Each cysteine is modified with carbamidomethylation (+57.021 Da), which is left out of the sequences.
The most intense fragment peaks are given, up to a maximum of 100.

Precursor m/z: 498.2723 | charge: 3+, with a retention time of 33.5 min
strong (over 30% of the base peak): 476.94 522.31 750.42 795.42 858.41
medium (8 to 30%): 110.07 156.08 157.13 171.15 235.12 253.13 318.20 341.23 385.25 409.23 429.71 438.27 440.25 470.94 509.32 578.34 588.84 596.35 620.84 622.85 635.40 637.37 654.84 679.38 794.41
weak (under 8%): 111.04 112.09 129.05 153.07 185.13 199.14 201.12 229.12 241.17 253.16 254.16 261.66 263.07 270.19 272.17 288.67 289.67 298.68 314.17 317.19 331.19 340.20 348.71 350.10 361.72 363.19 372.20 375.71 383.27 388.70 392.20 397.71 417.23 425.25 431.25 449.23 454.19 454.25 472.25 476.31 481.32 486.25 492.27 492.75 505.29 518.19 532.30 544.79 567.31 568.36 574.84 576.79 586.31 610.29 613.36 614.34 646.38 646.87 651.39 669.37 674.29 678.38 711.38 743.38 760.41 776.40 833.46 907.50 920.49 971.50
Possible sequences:
1) ALRPASM[Oxidation]DLLRPH (confidence 0.99)
Chemical formula: C64H109N21O18S
Error: -2.0 ppm
Protein match: Lck-interacting transmembrane adapter 1 (LIME1, Q9H400)
Organism: Homo sapiens
Precursor neutral mass: 1491.795 Da
Peak labels: 110.07 = H immonium; 112.09 = R-NH3 immonium; 156.08 = y1; 157.13 = a2; 185.13 = b2; 201.12 = internal-DL-CO; 229.12 = internal-DL; 235.12 = y2-H2O; 253.13 = y2; 254.16 = internal-RP; 261.66 = y4^2+; 263.07 = internal-M[Oxidation]D; 270.19 = internal-LR; 289.67 = b6-H2O^2+; 298.68 = b6^2+; 318.20 = y5^2+; 341.23 = b3; 350.10 = internal-SM[Oxidation]D; 363.19 = b7-H2O^2+; 372.20 = b7^2+; 375.71 = y6^2+; 383.27 = internal-LLR; 392.20 = y3-NH3; 409.23 = y3; 417.23 = y7-CH4SO^2+; 429.71 = b8^2+; 449.23 = y7^2+; 476.94 = p-CH4SO^3+; 481.32 = a5; 486.25 = b9^2+; 492.27 = p-H2O^3+; 492.75 = y8^2+; 505.29 = y4-NH3; 509.32 = b5; 518.19 = internal-PASM[Oxidation]D; 522.31 = y4; 544.79 = y10-CH4SO^2+; 568.36 = a6; 576.79 = y10^2+; 578.34 = b6-H2O; 596.35 = b6; 620.84 = b11^2+; 622.85 = y11-CH4SO^2+; 635.40 = y5; 654.84 = y11^2+; 669.37 = b12^2+; 679.38 = y12-CH4SO^2+; 711.38 = y12^2+; 743.38 = b7; 750.42 = y6; 794.41 = b8-CH4SO; 833.46 = y7-CH4SO; 858.41 = b8; 907.50 = b9-CH4SO; 920.49 = y8-CH4SO; 971.50 = b9

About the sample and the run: The origin of the sample is Homo sapiens. Fragmentation mode: HCD.